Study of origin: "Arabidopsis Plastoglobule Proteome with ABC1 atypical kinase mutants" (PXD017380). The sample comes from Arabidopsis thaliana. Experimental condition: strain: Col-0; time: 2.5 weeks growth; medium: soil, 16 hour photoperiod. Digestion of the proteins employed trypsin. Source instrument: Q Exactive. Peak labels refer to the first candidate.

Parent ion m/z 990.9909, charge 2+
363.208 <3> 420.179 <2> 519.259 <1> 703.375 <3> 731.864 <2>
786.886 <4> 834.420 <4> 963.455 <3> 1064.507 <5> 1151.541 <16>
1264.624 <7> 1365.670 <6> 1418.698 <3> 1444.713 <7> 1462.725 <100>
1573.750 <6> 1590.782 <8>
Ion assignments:
| m/z | ion |
|---|---|
| 519.26 | b5 |
| 703.38 | y6 |
| 731.86 | y13²⁺ |
| 786.89 | y14-H2O²⁺ |
| 834.42 | y7 |
| 963.46 | y8 |
| 1064.51 | y9 |
| 1151.54 | y10 |
| 1264.62 | y11 |
| 1365.67 | y12 |
| 1444.71 | y13-H2O |
| 1462.73 | y13 |
| 1573.75 | y14-NH3 |
| 1590.78 | y14 |
Suggested sequence: AVGYQPTLSTEMGTLQER
Conf.: 0.99
Modified residues: none
Calculated monoisotopic mass: 1979.9622 Da
Bond coverage: 9 of 17
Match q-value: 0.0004
From protein: ATP synthase subunit beta, chloroplastic (atpB, P19366)
Species: Arabidopsis thaliana
Measured neutral mass: 1979.967 Da
Residues whose order the peaks leave open: A1-Y4, G13-R18